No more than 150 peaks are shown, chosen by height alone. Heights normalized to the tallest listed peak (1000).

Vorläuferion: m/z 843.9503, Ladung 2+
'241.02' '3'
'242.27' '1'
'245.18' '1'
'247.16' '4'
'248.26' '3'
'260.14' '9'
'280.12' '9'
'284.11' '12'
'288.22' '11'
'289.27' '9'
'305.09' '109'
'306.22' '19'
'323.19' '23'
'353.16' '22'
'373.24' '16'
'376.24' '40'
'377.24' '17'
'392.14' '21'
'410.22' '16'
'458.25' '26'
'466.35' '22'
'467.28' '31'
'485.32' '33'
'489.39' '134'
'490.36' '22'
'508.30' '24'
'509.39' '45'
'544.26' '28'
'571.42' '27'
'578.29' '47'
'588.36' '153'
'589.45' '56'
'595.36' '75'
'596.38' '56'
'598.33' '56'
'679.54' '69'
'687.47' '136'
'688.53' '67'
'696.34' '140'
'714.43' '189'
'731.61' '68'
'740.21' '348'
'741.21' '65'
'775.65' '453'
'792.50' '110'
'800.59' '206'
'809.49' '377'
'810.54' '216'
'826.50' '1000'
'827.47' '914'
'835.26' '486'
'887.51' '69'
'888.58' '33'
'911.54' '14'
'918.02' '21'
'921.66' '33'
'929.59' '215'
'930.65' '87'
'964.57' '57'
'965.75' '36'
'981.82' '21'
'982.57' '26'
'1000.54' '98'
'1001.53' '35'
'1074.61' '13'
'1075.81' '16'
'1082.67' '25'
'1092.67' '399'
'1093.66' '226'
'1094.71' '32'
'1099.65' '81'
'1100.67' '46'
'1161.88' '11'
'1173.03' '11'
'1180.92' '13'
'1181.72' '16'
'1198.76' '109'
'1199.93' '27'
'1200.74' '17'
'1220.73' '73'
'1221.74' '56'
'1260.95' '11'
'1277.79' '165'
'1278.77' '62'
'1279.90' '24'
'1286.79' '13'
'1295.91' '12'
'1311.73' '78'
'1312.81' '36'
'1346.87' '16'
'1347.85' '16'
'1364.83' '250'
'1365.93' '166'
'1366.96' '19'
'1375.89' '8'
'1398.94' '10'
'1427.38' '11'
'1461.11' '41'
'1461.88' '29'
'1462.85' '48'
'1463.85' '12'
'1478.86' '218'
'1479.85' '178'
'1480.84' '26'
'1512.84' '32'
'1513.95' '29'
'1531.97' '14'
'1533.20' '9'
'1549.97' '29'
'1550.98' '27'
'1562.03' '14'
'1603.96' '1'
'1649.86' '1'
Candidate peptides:
- HANSGKYEIVVLSNR	99%
Modifications: none | Error: +0.7 ppm | Bonds covered: 13 of 14 | Measured neutral mass: 1685.886 Da | Order taken from the database: S13-N14
What each peak is:
835.26  parent-H2O²⁺
775.65  y14²⁺
1092.67  y9
740.21  y13²⁺
1364.83  y12
1093.66  y9 13C
1478.86  y13
929.59  y8
800.59  y7
1479.85  y13 13C
1365.93  y12 13C
1277.79  y11
588.36  y5
687.47  y6
489.39  y4
1198.76  b11
305.09  b3-H2O
1000.54  b9
930.65  y8 13C
1099.65  b10
1311.73  b12
595.36  b6
1220.73  y10
887.51  b8
688.53  y6 13C
1278.77  y11 13C
1221.74  y10 13C
589.45  y5 13C
578.29  b6-NH3
1100.67  b10 13C
376.24  y3
1312.81  b12 13C
1001.53  b9 13C
888.58  b8 13C
1512.84  b14
467.28  b5
1549.97  y14
1513.95  b14 13C
1550.98  y14 13C
571.42  y5-NH3
1199.93  b11 13C
982.57  b9-H2O
1082.67  b10-NH3
323.19  b3
490.36  y4 13C
392.14  b4-H2O

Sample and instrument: In terms of species, the sample is from Staphylococcus aureus subsp. aureus str. Newman. Experimental condition: strain: Newman; material: cells; medium: chemically defined medium without methionine; treatment: methionine addition after methionine deprivation; dose: 10 mM methionine. Digestion enzyme: trypsin. MS2 resolution: low (0.5 m/z tolerance).